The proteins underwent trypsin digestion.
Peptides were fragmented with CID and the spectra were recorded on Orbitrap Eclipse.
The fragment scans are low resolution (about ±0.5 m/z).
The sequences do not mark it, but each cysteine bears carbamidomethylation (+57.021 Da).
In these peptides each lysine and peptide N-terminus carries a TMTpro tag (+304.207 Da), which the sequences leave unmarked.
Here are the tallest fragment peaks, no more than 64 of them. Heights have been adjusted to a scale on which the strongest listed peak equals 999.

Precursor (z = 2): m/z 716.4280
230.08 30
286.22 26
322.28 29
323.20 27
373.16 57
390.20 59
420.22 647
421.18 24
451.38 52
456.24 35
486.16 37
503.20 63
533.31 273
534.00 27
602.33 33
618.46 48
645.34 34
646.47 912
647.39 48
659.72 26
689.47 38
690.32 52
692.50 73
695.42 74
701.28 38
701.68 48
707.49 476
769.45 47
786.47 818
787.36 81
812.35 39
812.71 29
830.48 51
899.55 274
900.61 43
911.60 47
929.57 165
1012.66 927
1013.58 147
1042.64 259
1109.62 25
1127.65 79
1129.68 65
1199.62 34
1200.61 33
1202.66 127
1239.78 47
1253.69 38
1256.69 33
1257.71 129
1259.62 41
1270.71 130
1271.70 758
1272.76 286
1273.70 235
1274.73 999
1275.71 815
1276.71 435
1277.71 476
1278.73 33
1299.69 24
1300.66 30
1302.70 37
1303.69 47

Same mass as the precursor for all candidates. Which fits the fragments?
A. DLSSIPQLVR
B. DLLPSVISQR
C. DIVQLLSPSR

Answer: B

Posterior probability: 99%
Fragment assignments:
| m/z | ion |
|---|---|
| 390.20 | y(3) |
| 503.20 | y(4) |
| 602.33 | y(5) |
| 689.47 | y(6) |
| 786.47 | y(7) |
| 899.55 | y(8) |
| 1012.66 | y(9) |
| 420.22 | b(1) |
| 533.31 | b(2) |
| 646.47 | b(3) |
| 830.48 | b(5) |
| 929.57 | b(6) |
| 1042.64 | b(7) |
| 1129.68 | b(8) |
| 1257.71 | b(9) |
| 286.22 | y(2)-NH3 |
| 373.16 | y(3)-NH3 |
| 769.45 | y(7)-NH3 |
| 911.60 | b(6)-H2O |
| 1239.78 | b(9)-H2O |
| 618.46 | a(3) |
| 707.49 | prec-H2O(2+) |
| 421.18 | b(1) 13C |
| 647.39 | b(3) 13C |
| 787.36 | y(7) 13C |
| 900.61 | y(8) 13C |
| 1013.58 | y(9) 13C |